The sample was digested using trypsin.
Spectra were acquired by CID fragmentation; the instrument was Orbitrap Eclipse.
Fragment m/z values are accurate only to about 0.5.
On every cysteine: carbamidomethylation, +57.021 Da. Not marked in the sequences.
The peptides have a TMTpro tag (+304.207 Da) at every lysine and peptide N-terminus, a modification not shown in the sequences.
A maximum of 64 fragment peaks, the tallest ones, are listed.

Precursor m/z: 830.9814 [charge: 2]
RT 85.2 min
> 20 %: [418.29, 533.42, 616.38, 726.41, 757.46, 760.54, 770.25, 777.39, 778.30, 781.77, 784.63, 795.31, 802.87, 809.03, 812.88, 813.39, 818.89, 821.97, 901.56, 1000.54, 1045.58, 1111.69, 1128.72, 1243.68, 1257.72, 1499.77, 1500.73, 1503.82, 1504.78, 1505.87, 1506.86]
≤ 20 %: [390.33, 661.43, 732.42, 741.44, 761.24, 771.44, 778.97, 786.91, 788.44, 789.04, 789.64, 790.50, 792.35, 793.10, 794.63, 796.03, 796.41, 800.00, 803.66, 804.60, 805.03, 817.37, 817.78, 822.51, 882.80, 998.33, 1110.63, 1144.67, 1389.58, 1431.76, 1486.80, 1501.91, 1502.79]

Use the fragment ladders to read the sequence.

The precursor's neutral mass is 1659.948 Da, given m/z 830.9814 and charge 2+.

y series (read from the C-terminus; start 19.018, water plus a proton):
y? 616.38: +597.36 = an unresolved gap
y? 901.56: +285.18 = possibly E + R, or V + W
y? 1000.54: +98.98 = V
y? 1128.72: +128.18 = Q
y? 1243.68: +114.96 = D
Interval from the last y ion to the full peptide (MH+): 417.28 = L/I with the terminal +304.21

b ladder (N-terminus first), start = proton (1.007):
b1 418.29: +417.28 = L/I with the terminal +304.21
b2 533.42: +115.13 = D
b3 661.43: +128.01 = Q
b4 760.54: +99.11 = V
b5 817.37: +56.83 = G
b7 1045.58: +228.21 = possibly D + L/I, or E + V, or M + P, or N + N
b8 1144.67: +99.09 = V
b9 1257.72: +113.05 = L/I
b? 1486.80: +229.08 = possibly D + N, or Q + T
Difference between MH+ less water and the last b ion: 156.14 = R

These steps get as far as LDQVG[228.21]VL[229.08]R, leaving the gaps open. L is written for L/I.

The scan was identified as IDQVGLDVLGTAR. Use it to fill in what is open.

228.21 Da is LD, whose residues add up to 228.111.
229.08 Da is GTA, whose residues add up to 229.106.
Peptide mass: 1659.948 Da (calculated).

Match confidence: firm, 99%
Identified fragments:
616.38	y6
901.56	y9
1000.54	y10
1128.72	y11
1243.68	y12
418.29	b1
533.42	b2
661.43	b3
760.54	b4
817.37	b5
1045.58	b7
1144.67	b8
1257.72	b9
1486.80	b12
1110.63	y11-H2O
390.33	a1
732.42	a4
821.97	parent-H2O++